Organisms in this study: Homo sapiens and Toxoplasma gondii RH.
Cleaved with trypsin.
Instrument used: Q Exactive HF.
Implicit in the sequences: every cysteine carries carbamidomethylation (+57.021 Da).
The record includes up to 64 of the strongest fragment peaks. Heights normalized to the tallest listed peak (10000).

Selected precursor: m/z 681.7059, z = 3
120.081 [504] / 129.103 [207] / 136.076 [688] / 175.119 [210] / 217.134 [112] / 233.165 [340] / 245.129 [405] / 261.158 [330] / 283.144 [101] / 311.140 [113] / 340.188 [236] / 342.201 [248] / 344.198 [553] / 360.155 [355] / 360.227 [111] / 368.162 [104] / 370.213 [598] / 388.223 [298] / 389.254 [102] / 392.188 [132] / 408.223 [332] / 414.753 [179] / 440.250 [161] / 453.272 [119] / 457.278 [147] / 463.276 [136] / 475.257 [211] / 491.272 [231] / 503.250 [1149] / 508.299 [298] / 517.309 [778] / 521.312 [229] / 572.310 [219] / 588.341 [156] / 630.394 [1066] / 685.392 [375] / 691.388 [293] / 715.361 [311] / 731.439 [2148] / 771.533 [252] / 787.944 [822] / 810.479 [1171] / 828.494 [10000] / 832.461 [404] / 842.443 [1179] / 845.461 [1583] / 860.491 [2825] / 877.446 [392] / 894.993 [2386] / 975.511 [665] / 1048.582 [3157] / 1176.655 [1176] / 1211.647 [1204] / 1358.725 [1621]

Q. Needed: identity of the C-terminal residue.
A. Arginine, i.e. R.

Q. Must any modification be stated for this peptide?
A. No, there is none to report.

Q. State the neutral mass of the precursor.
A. It comes to 2042.096 Da, via (m/z − 1.00728) × 3.

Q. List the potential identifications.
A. LLDPFVFYGYPTIQTLR, 99%

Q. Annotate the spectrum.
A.
* 828.494 = y7
* 1048.582 = y9
* 731.439 = y6
* 1358.725 = y11
* 1211.647 = y10
* 842.443 = y14-H2O 2+
* 810.479 = y7-H2O
* 630.394 = y5
* 517.309 = y4
* 136.076 = immonium Y
* 344.198 = internal-PFV
* 120.081 = immonium F
* 245.129 = internal-PF
* 832.461 = b7
* 685.392 = b6
* 360.155 = internal-DPF
* 342.201 = b3
* 475.257 = internal-YPTI
* 175.119 = y1
* 414.753 = y7 2+
* 440.250 = internal-PTIQ
* 311.140 = internal-FY
* 217.134 = internal-PF-CO
* 368.162 = internal-FYG
* 389.254 = y3
* 283.144 = internal-FY-CO

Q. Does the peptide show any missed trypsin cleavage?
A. None were missed.

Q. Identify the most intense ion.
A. Peak at m/z 828.494, assigned y7: the last 7 residues (PTIQTLR), charge 1+.

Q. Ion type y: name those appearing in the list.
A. y1, y3, y4, y5, y6, y7, y9, y10 and y11.